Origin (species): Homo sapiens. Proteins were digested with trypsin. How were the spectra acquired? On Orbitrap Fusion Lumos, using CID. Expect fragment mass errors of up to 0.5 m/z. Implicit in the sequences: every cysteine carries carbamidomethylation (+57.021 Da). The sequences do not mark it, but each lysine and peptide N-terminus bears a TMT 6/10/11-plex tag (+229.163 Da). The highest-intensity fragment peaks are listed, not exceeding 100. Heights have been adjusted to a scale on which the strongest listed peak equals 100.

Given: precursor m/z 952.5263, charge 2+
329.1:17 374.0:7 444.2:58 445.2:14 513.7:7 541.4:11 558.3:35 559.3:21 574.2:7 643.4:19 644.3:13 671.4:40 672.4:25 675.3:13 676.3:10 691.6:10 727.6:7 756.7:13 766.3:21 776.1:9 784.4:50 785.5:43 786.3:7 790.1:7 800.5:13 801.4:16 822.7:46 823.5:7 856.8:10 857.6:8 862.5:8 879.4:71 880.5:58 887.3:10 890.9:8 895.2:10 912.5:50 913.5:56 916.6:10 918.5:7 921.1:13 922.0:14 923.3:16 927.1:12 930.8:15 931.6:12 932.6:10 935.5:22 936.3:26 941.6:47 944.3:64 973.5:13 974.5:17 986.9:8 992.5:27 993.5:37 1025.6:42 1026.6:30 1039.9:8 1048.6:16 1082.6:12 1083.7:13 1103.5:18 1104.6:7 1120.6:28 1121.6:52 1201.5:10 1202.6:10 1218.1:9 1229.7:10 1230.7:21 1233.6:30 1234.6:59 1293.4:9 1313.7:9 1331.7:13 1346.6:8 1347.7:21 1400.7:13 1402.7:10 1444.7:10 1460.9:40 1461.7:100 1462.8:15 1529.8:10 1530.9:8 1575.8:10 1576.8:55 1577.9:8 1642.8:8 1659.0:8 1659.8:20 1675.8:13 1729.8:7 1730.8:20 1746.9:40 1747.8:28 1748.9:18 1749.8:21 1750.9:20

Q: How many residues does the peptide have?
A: 15 residues.

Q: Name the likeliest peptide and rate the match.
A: VDNLLQLGFTAQEAR
Estimated probability: 99%

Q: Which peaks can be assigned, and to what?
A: y5 (574.2), y6 (675.3), y8 (879.4), y9 (992.5), y10 (1120.6), y11 (1233.6), y12 (1346.6), y13 (1460.9), y14 (1575.8), b1 (329.1), b2 (444.2), b3 (558.3), b4 (671.4), b5 (784.4), b6 (912.5), b7 (1025.6), b8 (1082.6), b9 (1229.7), b12 (1529.8), b13 (1659.0), b14 (1729.8), y9-H2O (974.5), y10-NH3 (1103.5), b10-NH3 (1313.7), a4 (643.4), b2 M+1 (445.2), b7 M+1 (1026.6), y10-NH3 M+1 (1104.6), b12 M+1 (1530.9)

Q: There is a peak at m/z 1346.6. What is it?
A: m/z 1346.6: y12, the last 12 residues (LLQLGFTAQEAR), charge 1+.

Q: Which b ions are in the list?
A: b1, b2, b3, b4, b5, b6, b7, b8, b9, b12, b13 and b14.